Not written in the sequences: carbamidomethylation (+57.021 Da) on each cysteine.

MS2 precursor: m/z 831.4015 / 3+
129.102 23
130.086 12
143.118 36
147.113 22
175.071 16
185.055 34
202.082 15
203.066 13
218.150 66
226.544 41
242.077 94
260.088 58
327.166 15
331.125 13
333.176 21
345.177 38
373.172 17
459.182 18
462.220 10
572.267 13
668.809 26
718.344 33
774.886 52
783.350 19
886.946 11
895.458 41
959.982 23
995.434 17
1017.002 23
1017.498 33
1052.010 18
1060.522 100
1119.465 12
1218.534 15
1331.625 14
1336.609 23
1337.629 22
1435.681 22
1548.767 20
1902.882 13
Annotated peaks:
129.102 y1-H2O
130.086 y1-NH3
147.113 y1
175.071 a2
185.055 b2-H2O
202.082 internal SN
203.066 b2
218.150 y2
242.077 b3-H2O
260.088 b3
331.125 internal SNE
333.176 y3
345.177 a4
373.172 b4
459.182 internal SNEQ
462.220 y4
668.809 y12²⁺
718.344 y13²⁺
774.886 y14²⁺
783.350 y7
886.946 y16-NH3²⁺
895.458 y16²⁺
959.982 y17²⁺
995.434 y9
1017.002 y18²⁺
1017.498 y18²⁺ iso1
1052.010 y19-NH3²⁺
1060.522 y19²⁺
1336.609 y12
1435.681 y13
1548.767 y14
Peptide call: DSGISNEQIIVANRPDSYAEDAK [high, 99%]
Elemental formula: C104H166N30O41
Theoretical neutral mass: 2491.1827 Da
Error: -0.0 ppm
Explained intensity: 84%
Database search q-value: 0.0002
Source protein: Acetohydroxy-acid reductoisomerase (FOMPIDRAFT_1028183, S8G0C6)
Precursor neutral mass: 2491.183 Da
Order not shown by the fragments: D1-S2, Q8-I9, A12-R14, P15-D16, S17-A19

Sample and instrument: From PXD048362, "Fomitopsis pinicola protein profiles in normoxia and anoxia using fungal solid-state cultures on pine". Species: Fomitopsis pinicola. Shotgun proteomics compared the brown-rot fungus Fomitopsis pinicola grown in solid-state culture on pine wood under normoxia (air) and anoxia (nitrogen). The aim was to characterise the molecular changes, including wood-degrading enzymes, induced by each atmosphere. The protease used was trypsin. The instrument was Orbitrap Exploris 480.